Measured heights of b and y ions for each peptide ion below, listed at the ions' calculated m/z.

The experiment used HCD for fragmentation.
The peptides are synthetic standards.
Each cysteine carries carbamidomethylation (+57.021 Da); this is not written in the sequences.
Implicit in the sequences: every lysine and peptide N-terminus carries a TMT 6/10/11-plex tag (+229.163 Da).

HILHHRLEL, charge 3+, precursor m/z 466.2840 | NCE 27
132.102; 0.080 "y1"
240.660; 0.050 "b2++"
297.202; 0.070 "b3++"
334.198; 0.370 "y5++"
365.732; 0.260 "b4++"
367.229; 0.520 "b1"
402.727; 0.980 "y6++"
434.261; 0.060 "b5++"
459.269; 0.100 "y7++"
480.313; 0.770 "b2"
512.312; 0.090 "b6++"
515.811; 0.030 "y8++"
530.330; 0.200 "y4"
593.397; 0.870 "b3"
633.375; 0.150 "b8++"
667.389; 1.000 "y5"
730.456; 0.160 "b4"
804.448; 0.540 "y6"
917.532; 0.070 "y7"

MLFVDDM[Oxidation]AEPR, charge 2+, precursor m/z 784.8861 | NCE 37
175.119; 0.170 "y1"
272.172; 1.000 "y2"
361.211; 0.400 "b1"
401.214; 0.030 "y3"
472.251; 0.060 "y4"
474.295; 0.310 "b2"
619.287; 0.050 "y5"
621.363; 0.310 "b3"
734.314; 0.030 "y6"
835.459; 0.240 "b5"
950.485; 0.380 "b6"
1095.478; 0.020 "y9"
1097.521; 0.010 "b7"
1168.558; 0.020 "b8"
1208.562; 0.020 "y10"
1297.601; 0.020 "b9"

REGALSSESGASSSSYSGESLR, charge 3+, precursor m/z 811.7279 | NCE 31
175.119; 0.070 "y1"
258.161; 0.020 "b2++"
375.235; 0.080 "y3"
378.732; 0.020 "b5++"
422.248; 0.030 "b6++"
465.764; 0.050 "b7++"
530.285; 0.270 "b8++"
561.299; 0.120 "y5"
573.801; 0.110 "b9++"
602.312; 0.310 "b10++"
637.831; 0.360 "b11++"
648.331; 0.230 "y6"
681.347; 0.310 "b12++"
724.863; 0.130 "b13++"
756.457; 0.030 "b5"
768.379; 0.130 "b14++"
811.394; 1.000 "y7"
811.895; 0.410 "b15++"
893.426; 0.100 "b16++"
898.427; 0.270 "y8"
930.521; 0.030 "b7"
936.942; 0.050 "b17++"
965.453; 0.040 "b18++"
985.458; 0.280 "y9"
1029.974; 0.120 "b19++"
1059.563; 0.070 "b8"
1072.491; 0.280 "y10"
1073.490; 0.170 "b20++"
1130.032; 0.050 "b21++"
1146.595; 0.050 "b9"
1159.523; 0.350 "y11"
1203.617; 0.050 "b10"
1230.560; 0.080 "y12"
1274.654; 0.070 "b11"
1287.581; 0.160 "y13"
1361.686; 0.020 "b12"
1374.613; 0.150 "y14"

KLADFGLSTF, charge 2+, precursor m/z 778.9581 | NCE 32
166.086; 0.111 "y1"
267.134; 0.210 "y2"
354.166; 0.037 "y3"
517.326; 0.210 "b5++"
545.837; 0.987 "b6++"
587.428; 0.099 "b1"
602.379; 1.000 "b7++"
645.895; 0.852 "b8++"
671.340; 0.012 "y6"
696.419; 0.234 "b9++"
700.512; 0.049 "b2"
771.549; 0.049 "b3"
886.576; 0.148 "b4"
1033.645; 0.049 "b5"
1090.666; 0.123 "b6"
1203.750; 0.123 "b7"
1290.782; 0.049 "b8"

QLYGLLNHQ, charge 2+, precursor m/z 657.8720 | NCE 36
147.076; 0.170 "y1"
284.135; 0.360 "y2"
358.229; 0.310 "b1"
398.178; 0.080 "y3"
471.313; 0.300 "b2"
511.262; 0.020 "y4"
584.837; 0.100 "b8++"
634.376; 0.330 "b3"
681.368; 0.040 "y6"
691.398; 0.810 "b4"
804.482; 1.000 "b5"
917.566; 0.550 "b6"
1031.609; 0.660 "b7"

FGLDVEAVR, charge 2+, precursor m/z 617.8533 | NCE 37
175.119; 0.860 "y1"
274.187; 0.050 "y2"
345.224; 0.390 "y3"
377.239; 0.170 "b1"
434.260; 0.120 "b2"
474.267; 0.050 "y4"
547.344; 0.110 "b3"
573.336; 0.770 "y5"
662.371; 1.000 "b4"
688.362; 0.110 "y6"
761.440; 0.320 "b5"
801.446; 0.040 "y7"
858.468; 0.290 "y8"
890.482; 0.550 "b6"
961.519; 0.370 "b7"

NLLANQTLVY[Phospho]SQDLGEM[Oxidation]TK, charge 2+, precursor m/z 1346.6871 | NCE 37
344.213; 0.800 "b1"
376.276; 0.630 "y1"
457.297; 1.000 "b2"
477.323; 0.300 "y2"
570.381; 0.960 "b3"
624.359; 0.120 "y3"
641.418; 0.610 "b4"
753.401; 0.050 "y4"
755.461; 0.430 "b5"
810.423; 0.130 "y5"
883.520; 0.410 "b6"
923.507; 0.210 "y6"
984.568; 0.340 "b7"
1097.652; 0.310 "b8"
1196.720; 0.340 "b9"
1253.625; 0.060 "y9"
1439.750; 0.050 "b10"

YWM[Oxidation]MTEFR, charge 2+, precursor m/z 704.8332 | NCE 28
175.119; 0.250 "y1"
322.187; 1.000 "y2"
393.234; 0.300 "b1"
451.230; 0.020 "y3"
579.313; 0.110 "b2"
683.318; 0.090 "y5"
726.348; 0.080 "b3"
830.354; 0.030 "y6"
857.389; 0.050 "b4"
958.436; 0.040 "b5"
1016.433; 0.070 "y7"
1087.479; 0.290 "b6"
1234.547; 0.030 "b7"

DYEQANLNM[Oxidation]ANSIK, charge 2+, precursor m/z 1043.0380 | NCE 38
345.197; 0.820 "b1"
376.276; 1.000 "y1"
489.360; 0.270 "y2"
508.260; 0.330 "b2"
576.392; 0.310 "y3"
637.303; 0.650 "b3"
690.435; 0.240 "y4"
761.472; 0.270 "y5"
765.362; 0.580 "b4"
836.399; 0.410 "b5"
908.507; 0.010 "y6"
950.442; 0.480 "b6"
1022.550; 0.020 "y7"
1063.526; 0.230 "b7"
1177.569; 0.180 "b8"

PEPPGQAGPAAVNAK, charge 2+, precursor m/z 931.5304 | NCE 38
327.223; 0.020 "b1"
376.276; 0.250 "y1"
447.313; 0.200 "y2"
456.266; 1.000 "b2"
553.318; 0.130 "b3"
561.356; 0.250 "y3"
655.375; 0.040 "y12++"
660.424; 0.120 "y4"
703.901; 0.390 "y13++"
707.393; 0.040 "b5"
731.461; 0.110 "y5"
802.498; 0.020 "y6"
835.451; 0.110 "b6"
899.551; 0.170 "y7"
906.488; 0.090 "b7"
956.573; 0.210 "y8"
963.510; 0.090 "b8"
1027.610; 0.130 "y9"
1131.600; 0.030 "b10"
1155.668; 0.020 "y10"
1202.637; 0.050 "b11"
1212.690; 0.070 "y11"
1301.705; 0.020 "b12"
1309.743; 0.080 "y12"
1406.795; 0.190 "y13"
1415.748; 0.030 "b13"

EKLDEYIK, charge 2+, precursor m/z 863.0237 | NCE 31
359.213; 0.060 "b1"
376.276; 0.770 "y1"
472.794; 0.060 "b4++"
489.360; 0.190 "y2"
618.847; 0.140 "b6++"
652.423; 0.330 "y3"
675.389; 0.150 "b7++"
683.921; 0.490 "y7++"
716.471; 0.200 "b2"
781.466; 0.930 "y4"
829.555; 0.200 "b3"
896.493; 0.180 "y5"
944.582; 1.000 "b4"
1009.577; 0.180 "y6"
1073.624; 0.280 "b5"
1236.688; 0.290 "b6"
1349.772; 0.530 "b7"
1366.835; 0.150 "y7"

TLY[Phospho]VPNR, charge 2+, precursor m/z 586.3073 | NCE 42
175.119; 0.950 "y1"
289.162; 0.110 "y2"
331.218; 0.460 "b1"
386.215; 0.720 "y3"
444.302; 0.710 "b2"
485.283; 0.170 "y4"
687.332; 1.000 "b3"
728.313; 0.100 "y5"
786.400; 0.410 "b4"
841.397; 0.160 "y6"

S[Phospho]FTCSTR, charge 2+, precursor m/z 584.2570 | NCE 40
175.119; 1.000 "y1"
276.167; 0.150 "y2"
363.199; 0.170 "y3"
397.169; 0.210 "b1"
523.229; 0.190 "y4"
624.277; 0.250 "y5"
645.285; 0.040 "b3"
771.345; 0.330 "y6"
805.315; 0.030 "b4"